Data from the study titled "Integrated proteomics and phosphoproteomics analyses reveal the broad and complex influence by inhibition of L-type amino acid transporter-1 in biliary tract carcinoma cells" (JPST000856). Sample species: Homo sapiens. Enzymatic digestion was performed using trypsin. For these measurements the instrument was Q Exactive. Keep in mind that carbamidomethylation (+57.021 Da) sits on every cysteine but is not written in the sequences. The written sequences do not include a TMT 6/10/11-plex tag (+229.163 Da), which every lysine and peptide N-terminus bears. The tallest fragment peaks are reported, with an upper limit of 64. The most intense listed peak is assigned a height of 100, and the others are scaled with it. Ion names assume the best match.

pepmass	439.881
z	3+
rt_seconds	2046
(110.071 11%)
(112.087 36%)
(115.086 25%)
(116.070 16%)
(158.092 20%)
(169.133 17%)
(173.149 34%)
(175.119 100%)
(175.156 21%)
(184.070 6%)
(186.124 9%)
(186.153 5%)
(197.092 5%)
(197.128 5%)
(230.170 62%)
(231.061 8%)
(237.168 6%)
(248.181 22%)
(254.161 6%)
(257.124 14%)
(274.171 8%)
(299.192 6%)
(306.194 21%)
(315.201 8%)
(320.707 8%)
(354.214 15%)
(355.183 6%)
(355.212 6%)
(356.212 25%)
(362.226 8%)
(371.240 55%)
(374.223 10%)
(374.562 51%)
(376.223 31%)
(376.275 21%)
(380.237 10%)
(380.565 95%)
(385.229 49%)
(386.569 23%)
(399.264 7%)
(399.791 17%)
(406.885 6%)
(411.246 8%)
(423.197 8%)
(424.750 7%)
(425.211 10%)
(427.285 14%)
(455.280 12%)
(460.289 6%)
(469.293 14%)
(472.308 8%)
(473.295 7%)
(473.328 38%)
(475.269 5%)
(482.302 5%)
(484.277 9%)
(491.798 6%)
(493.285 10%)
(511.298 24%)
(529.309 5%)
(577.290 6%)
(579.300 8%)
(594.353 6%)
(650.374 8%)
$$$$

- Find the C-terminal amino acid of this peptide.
  Arginine [R].

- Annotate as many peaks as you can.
  R-NH3 immonium 112.087, y1-NH3 158.092, y1 175.119, y3^2+ 186.124, intact tag 230.170, b4-H3PO4^2+ 306.194, y3-NH3 354.214, b4^2+ 355.183, b2-H3PO4 356.212, y3 371.240, b6-H3PO4^2+ 425.211, b3-H3PO4 455.280, y5-H3PO4 511.298

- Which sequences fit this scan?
  S(ph)GVRGT(ph)PVR (99%)